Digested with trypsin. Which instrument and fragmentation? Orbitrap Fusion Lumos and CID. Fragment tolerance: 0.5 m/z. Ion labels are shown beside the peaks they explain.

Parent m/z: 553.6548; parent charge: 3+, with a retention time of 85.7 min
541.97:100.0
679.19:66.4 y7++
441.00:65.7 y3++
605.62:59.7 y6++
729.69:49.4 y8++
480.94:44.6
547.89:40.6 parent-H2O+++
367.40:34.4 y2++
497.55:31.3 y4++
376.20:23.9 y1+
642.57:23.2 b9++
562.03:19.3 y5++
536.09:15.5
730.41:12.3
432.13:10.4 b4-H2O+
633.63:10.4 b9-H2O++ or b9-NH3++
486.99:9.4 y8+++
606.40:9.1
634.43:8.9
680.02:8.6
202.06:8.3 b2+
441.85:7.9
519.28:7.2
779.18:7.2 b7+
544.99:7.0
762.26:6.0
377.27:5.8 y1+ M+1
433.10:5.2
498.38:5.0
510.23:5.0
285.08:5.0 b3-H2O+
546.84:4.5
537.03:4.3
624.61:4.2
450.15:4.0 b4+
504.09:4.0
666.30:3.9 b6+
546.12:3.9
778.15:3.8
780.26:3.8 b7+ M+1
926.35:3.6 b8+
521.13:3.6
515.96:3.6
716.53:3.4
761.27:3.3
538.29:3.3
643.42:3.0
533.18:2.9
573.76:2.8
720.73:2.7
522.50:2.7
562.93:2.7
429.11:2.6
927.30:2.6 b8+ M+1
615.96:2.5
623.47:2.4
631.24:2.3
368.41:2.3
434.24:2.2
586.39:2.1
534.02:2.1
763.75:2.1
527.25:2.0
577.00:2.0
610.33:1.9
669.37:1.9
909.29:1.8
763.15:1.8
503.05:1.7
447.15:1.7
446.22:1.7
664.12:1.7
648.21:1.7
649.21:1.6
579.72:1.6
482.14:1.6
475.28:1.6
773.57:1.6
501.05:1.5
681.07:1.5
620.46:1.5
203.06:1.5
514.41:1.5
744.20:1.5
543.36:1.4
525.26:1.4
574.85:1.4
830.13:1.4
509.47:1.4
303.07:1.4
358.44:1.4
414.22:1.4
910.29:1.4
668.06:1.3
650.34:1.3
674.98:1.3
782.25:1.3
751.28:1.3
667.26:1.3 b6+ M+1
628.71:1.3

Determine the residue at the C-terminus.
K (lysine).

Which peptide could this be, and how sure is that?
* NSTFSEIFK[+229.1629]K[+229.1629] [99%]

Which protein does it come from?
Transketolase (TKT, P29401), residues 344 to 353.

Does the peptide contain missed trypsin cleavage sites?
The enzyme failed to cut after K9, giving a count of 1.